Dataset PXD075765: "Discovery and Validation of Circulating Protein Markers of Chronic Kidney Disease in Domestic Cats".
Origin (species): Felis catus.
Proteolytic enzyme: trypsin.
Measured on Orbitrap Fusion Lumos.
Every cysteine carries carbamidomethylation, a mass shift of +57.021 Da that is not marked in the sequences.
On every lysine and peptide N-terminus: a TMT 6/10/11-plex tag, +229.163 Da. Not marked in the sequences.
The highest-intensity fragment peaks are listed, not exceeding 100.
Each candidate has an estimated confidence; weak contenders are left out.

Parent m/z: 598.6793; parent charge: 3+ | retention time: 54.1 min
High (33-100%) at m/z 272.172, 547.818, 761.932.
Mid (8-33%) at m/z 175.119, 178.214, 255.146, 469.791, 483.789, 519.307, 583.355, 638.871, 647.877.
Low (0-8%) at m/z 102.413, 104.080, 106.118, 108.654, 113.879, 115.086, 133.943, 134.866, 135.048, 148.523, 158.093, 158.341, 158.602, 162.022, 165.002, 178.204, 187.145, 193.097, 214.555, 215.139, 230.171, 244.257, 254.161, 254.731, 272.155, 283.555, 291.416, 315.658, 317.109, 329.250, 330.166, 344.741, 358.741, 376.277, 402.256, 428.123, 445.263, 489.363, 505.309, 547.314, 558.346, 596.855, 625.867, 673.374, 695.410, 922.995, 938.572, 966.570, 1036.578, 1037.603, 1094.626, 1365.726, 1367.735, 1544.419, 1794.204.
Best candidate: KESYAGVTLDPR
Est. probability: 0.99
Close rivals: none found
PTMs: only the fixed ones
Matched intensity: 68%
Cleavages seen: 8 of 11
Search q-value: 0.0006
Source protein: Complement C5 (C5, A0ABI7X0N2)
Residues: 937-948
Organism: Felis catus
Identified fragments: 272.172 (y2), 547.818 (b6^2), 761.932 (b10^2), 175.119 (y1), 647.877 (b8^2), 638.871 (b8-H2O^2), 519.307 (b5^2), 483.789 (b4^2), 255.146 (y2-NH3), 1094.626 (b6), 254.161 (y2-H2O), 402.256 (b3^2), 230.171 (tag ion), 358.741 (b2^2), 695.410 (b9-H2O^2), 330.166 (int. TLD), 938.572 (a4), 1037.603 (b5), 158.093 (y1-NH3), 966.570 (b4), 187.145 (int. TL-CO), 215.139 (int. TL)